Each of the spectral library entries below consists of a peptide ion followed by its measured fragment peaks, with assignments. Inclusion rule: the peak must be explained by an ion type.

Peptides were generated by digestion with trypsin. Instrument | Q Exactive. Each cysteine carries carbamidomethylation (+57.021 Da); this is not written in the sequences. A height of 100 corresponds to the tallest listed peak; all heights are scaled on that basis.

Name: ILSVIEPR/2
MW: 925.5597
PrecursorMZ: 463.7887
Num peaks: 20
102.055 5 immonium E
112.087 3 immonium R-NH3
158.092 10 y1-NH3
159.113 9 SV-CO internal
173.128 2 LS-CO internal
175.119 20 y1
187.107 8 SV internal
199.181 50 a2
201.122 9 LS internal
215.139 3 IE-CO internal
227.175 15 b2
243.132 4 IE internal
255.145 23 y2-NH3
272.172 72 y2
296.197 4 b3-H2O
300.192 2 LSV internal
514.296 15 y4
613.367 6 y5
700.399 100 y6
813.486 10 y7
Estimated probability: 99%

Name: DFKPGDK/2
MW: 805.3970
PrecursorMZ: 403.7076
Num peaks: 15
120.081 19 immonium F
129.103 100 y1-H2O
130.087 14 y1-NH3
147.113 16 y1
155.082 3 PG internal
235.108 29 a2
244.130 2 y2-H2O
262.140 9 y2
270.109 16 PGD internal
276.171 3 FK internal
319.162 13 y3
398.204 9 y4-H2O
416.215 55 y4
526.297 3 y5-H2O
544.309 10 y5
Estimated probability: 98%

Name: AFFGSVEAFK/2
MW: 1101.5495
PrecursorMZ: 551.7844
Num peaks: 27
120.082 100 immonium F
129.103 6 y1-H2O
130.087 3 y1-NH3
147.113 6 y1
159.113 2 SV-CO internal
177.103 2 FG-CO internal
187.108 2 SV internal
191.118 40 a2
201.087 1 EA internal
201.124 1 VE-CO internal
205.098 7 FG internal
219.113 9 b2
226.119 3 GSV-H2O internal
229.119 3 VE internal
244.130 1 GSV internal
274.119 3 FGS-H2O internal
292.130 3 FGS internal
294.182 9 y2
300.157 2 VEA internal
365.219 8 y3
476.254 3 y4-H2O
494.262 6 y4
593.332 2 y5
680.362 4 y6
719.368 1 y7-H2O
737.387 15 y7
884.455 10 y8
Estimated probability: 99%

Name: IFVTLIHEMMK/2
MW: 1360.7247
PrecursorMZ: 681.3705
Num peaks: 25
104.054 4 immonium M
110.072 37 immonium H
120.081 100 immonium F
129.103 30 y1-H2O
130.087 8 y1-NH3
147.113 15 y1
173.128 13 VT-CO internal
197.129 6 TL-H2O internal
199.181 11 LI-CO internal
201.123 4 VT internal
215.140 7 TL internal
219.150 10 FV-CO internal
227.176 4 LI internal
233.166 72 a2
247.142 4 FV internal
251.151 4 IH internal
261.160 48 b2
267.111 7 HE internal
278.153 7 y2
380.193 5 IHE internal
409.199 4 y3
465.282 4 TLIH internal
538.237 4 y4
675.303 35 y5
1002.504 19 y8
Estimated probability: 99%

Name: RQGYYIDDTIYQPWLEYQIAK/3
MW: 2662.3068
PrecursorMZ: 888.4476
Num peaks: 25
101.071 14 immonium Q
130.087 6 y1-NH3
136.076 100 immonium Y
147.113 5 y1
159.092 17 immonium W
217.082 5 DT internal
218.150 6 y2
243.135 4 LE internal
256.145 11 PW-CO internal
284.140 23 PW internal
292.129 13 YQ internal
331.235 8 y3
397.224 6 PWL internal
405.211 4 IYQ internal
534.257 7 LEYQ internal
668.317 10 b5
781.398 10 b6
864.484 9 y7
896.424 9 b7
1011.449 23 b8
1094.484 13 b9-H2O
1112.490 26 b9
1147.614 49 y9
1197.580 7 a10
1225.573 17 b10
Estimated probability: 99%